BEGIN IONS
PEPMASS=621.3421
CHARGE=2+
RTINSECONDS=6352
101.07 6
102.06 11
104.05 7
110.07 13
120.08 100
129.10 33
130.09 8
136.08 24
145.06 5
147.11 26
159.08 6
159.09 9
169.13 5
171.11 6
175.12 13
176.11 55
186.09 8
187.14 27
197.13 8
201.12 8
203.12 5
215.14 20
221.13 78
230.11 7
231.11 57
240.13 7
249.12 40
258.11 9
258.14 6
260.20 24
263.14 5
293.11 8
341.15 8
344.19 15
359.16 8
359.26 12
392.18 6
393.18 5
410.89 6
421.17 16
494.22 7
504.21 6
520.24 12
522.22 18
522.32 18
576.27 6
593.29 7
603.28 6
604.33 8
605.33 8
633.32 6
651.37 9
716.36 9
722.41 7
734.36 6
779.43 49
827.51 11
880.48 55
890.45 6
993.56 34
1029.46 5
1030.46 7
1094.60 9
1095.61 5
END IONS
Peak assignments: 147.11 y1 +K; 260.20 y2 +L; 359.26 y3 +V; 651.37 y5 +EY; 722.41 y6 +A; 779.43 y7 +G; 880.48 y8 +T; 993.56 y9 +L; 249.12 b2 +FT; 129.10 y1-18; 130.09 y1-17; 231.11 b2-18; 344.19 b3-18; 221.13 a2; 159.08 internal-TG; 187.14 internal-TL-28; 197.13 internal-TL-18; 215.14 internal-TL; 230.11 internal-TGA; 258.11 internal-GAE; 263.14 internal-YV; 293.11 internal-EY; 359.16 internal-TGAE; 392.18 internal-EYV; 421.17 internal-GAEY; 102.06 imm. E; 120.08 imm. F; 136.08 imm. Y
Interpretation: FTLTGAEYVLK
Conf.: 99%
Modified residues: none
Elemental formula: C59H92N12O17
Calculated monoisotopic mass: 1240.6703 Da
Matched intensity: 68%
Bond coverage: 8 of 10
From protein: Peptidase A1 domain-containing protein (DPMN_011432, A0A9D4S1U7)
Location: 326-336
Specificity: one end was not made by the enzyme
Order not shown by the fragments: F1-T2, E7-Y8

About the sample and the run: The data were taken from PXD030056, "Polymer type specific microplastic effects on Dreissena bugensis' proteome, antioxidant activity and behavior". Organism of origin: Dreissena rostriformis bugensis. Sample details: material: digestive gland. The peptides come from proteins digested with trypsin. Measured on Q Exactive HF-X.